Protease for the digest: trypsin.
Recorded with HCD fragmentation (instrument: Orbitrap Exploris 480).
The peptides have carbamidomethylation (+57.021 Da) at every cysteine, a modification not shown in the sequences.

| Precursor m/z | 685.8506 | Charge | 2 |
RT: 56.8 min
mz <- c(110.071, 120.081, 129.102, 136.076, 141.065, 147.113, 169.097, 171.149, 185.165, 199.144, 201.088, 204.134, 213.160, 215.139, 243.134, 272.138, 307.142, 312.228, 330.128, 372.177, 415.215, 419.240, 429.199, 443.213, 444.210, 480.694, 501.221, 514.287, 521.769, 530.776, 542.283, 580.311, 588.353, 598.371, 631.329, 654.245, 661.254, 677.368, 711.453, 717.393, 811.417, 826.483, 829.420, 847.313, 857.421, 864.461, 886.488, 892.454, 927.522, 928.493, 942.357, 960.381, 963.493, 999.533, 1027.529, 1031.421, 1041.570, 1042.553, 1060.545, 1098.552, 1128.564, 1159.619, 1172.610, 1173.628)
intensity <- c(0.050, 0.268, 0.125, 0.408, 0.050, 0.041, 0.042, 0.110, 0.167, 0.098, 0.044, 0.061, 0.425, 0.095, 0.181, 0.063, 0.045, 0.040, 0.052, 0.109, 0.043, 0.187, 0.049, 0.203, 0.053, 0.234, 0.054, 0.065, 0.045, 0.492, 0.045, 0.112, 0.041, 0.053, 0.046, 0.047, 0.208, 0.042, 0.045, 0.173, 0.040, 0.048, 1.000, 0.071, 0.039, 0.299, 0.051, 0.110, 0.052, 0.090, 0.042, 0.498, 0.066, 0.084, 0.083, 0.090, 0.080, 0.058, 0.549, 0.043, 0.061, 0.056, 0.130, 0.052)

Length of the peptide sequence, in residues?
12 residues.

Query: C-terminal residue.
R, that is, arginine.

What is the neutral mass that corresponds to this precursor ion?
Applying (m/z − 1.00728) × 2 yields 1369.687 Da.

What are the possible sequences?
LEEAVPTPDPFR
Posterior probability: 99%

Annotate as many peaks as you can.
419.24 -> y3 +PFR, 829.42 -> y7, 415.22 -> y7²⁺, 928.49 -> y8 +V, 999.53 -> y9 +A, 1128.56 -> y10 +E, 243.13 -> b2 +LE, 372.18 -> b3 +E, 443.21 -> b4 +A, 542.28 -> b5 +V, 811.42 -> y7-H2O, 215.14 -> a2, 514.29 -> a5, 330.13 -> EEA internal, 429.20 -> EEAV internal, 120.08 -> imm. F

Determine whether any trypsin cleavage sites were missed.
Missed cleavages: none.